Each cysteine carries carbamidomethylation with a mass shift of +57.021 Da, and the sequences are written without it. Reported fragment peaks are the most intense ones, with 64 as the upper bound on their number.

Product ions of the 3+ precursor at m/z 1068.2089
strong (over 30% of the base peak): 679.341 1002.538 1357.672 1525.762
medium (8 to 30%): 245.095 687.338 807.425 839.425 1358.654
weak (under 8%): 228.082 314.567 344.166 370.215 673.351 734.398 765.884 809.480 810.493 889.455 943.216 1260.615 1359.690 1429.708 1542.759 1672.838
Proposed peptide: RKGM(ox)DTLALPM(ox)VANFPAPPTEEASTAIWR (high, 90%)
Calculated monoisotopic mass: 3201.5951 Da; Share of listed intensity explained: 74%; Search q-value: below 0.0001; From protein: Soluble lytic murein transglycosylase SdpA (sdpA, A0A0H3C7P1); Residues: 277-305; Protein's organism: Caulobacter vibrioides; Precursor neutral mass: 3201.605 Da; Residues the ladder does not order: R1-A8, P10-V12, A13-N14, P16-A17, P19-R29
Annotation: 1260.615: y11, 1357.672: y12, 679.341: y12²⁺, 1525.762: y14, 1672.838: y15, 889.455: b8, 1002.538: b9, 673.351: b12²⁺, 765.884: b14²⁺, 839.425: b15²⁺, 245.095: internal PM(ox), 344.166: internal PM(ox)V

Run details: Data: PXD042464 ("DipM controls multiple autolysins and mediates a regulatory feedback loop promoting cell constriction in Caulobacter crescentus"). Sample: Caulobacter vibrioides. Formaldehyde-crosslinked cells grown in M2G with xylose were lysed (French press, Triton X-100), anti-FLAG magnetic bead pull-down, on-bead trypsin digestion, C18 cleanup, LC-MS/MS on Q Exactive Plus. Experimental condition: strain: NA1000 derivative; material: cells; extract: anti-FLAG co-immunoprecipitation after formaldehyde crosslinking. Digestion was done with trypsin. Note that the data were acquired on Q Exactive Plus with HCD fragmentation.